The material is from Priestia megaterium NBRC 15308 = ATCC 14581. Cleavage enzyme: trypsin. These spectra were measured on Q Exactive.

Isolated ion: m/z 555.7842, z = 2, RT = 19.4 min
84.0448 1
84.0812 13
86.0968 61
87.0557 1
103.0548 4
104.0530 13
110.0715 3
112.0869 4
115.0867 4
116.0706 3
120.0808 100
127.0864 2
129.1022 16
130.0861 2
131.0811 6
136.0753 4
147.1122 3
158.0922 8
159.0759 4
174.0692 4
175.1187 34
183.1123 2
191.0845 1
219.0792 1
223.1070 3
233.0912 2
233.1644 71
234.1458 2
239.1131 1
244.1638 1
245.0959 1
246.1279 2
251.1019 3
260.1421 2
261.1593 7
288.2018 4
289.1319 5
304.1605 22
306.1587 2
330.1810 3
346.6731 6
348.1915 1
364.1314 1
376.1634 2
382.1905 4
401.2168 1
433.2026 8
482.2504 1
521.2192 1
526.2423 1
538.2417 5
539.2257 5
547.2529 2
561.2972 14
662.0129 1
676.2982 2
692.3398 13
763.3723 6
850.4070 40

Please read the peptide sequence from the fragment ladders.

Precursor: m/z 555.7842; charge: 2+; neutral mass: 1109.554 Da.

y series, C-terminal residue first, counted from water plus a proton (19.018):
y1 175.1187: +156.1009 = R
y2 304.1605: +129.0418 = E
y3 433.2026: +129.0421 = E
y4 561.2972: +128.0946 = K
y5 692.3398: +131.0426 = M
y6 763.3723: +71.0325 = A
y7 850.4070: +87.0347 = S
From the final y ion to the full peptide (MH+): 260.15 = a gap consistent with F + L/I

Here is the b series, read from the N-terminus and starting from a proton (1.007):
b2 261.1593: +260.1520 = a gap consistent with F + L/I
b3 348.1915: +87.0322 = S

Together the steps give [260.1520]SAMKEER, with each open stretch written as its mass.

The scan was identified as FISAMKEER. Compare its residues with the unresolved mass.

FI weighs 260.152, for the gap of 260.1520.
The whole peptide comes to 1109.554 Da, against 1109.554 measured.

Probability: 99%
Identified fragments: {"Imm-E-18": 84.04, "Imm-K-17": 84.08, "Imm-L/I": 86.10, "Imm-M": 104.05, "Imm-R-17": 112.09, "Imm-F": 120.08, "SA-28 internal": 131.08, "y1-17": 158.09, "SA internal": 159.08, "y1": 175.12, "a2": 233.16, "MK internal": 260.14, "b2": 261.16, "y2": 304.16, "b3-18": 330.18, "y5(2+)": 346.67, "b3": 348.19, "y6(2+)": 382.19, "b4-18": 401.22, "y3": 433.20, "y8(2+)": 482.25, "y4": 561.30, "y5": 692.34, "y6": 763.37, "y7": 850.41}